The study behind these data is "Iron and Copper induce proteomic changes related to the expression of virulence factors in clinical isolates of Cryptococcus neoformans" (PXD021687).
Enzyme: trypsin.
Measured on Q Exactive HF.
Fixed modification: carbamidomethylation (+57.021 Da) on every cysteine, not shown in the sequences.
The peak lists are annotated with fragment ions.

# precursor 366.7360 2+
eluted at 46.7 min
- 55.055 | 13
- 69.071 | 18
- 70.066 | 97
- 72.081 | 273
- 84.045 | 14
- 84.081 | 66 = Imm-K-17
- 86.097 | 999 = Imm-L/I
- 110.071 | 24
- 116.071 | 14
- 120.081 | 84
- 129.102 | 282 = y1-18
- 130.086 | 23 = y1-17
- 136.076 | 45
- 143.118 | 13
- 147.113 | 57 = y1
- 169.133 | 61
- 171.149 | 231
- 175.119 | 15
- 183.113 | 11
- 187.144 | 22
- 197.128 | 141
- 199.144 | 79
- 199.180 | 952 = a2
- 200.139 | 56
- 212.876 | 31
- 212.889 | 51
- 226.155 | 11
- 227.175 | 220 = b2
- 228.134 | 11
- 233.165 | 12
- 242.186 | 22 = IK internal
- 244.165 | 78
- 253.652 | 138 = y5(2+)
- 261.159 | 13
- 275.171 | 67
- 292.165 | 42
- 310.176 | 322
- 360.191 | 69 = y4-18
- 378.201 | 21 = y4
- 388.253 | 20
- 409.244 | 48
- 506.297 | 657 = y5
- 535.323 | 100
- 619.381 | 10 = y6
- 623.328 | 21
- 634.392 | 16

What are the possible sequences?
LIKGSSK
Confidence: 0.90
Competing matches: none close

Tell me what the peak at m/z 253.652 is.
The signal at m/z 253.652 corresponds to y5(2+), namely the last 5 residues (KGSSK), charge 2+.

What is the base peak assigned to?
Peak at m/z 86.097, assigned Imm-L/I: the immonium ion of leucine or isoleucine.

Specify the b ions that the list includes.
b2.

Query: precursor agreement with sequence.
The calculated m/z equals 366.7343; accordingly, the error equals +4.5 ppm.